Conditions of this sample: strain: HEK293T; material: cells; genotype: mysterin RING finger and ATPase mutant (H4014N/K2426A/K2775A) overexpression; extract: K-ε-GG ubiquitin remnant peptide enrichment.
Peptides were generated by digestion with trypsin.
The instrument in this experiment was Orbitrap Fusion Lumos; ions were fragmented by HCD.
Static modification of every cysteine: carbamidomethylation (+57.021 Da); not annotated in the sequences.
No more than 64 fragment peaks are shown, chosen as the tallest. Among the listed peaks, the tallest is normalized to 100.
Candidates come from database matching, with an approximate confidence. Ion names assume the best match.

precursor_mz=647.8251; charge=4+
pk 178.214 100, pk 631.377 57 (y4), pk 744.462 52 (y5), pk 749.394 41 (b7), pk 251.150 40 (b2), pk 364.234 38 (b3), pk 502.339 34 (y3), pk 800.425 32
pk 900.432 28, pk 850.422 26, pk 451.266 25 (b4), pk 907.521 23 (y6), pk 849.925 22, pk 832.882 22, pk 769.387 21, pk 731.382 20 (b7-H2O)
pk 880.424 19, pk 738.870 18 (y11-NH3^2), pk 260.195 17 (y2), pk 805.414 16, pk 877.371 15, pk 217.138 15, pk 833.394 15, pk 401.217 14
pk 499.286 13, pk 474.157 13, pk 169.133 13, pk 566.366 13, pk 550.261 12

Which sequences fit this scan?
LHISPSNMTNQNTNEYLEK[GG]IK (confident)

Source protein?
Histone deacetylase 1 (HDAC1, Q13547), residues 343 to 363.

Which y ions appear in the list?
y2, y3, y4, y5 and y6.

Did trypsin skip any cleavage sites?
No.

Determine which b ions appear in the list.
b2, b3, b4 and b7.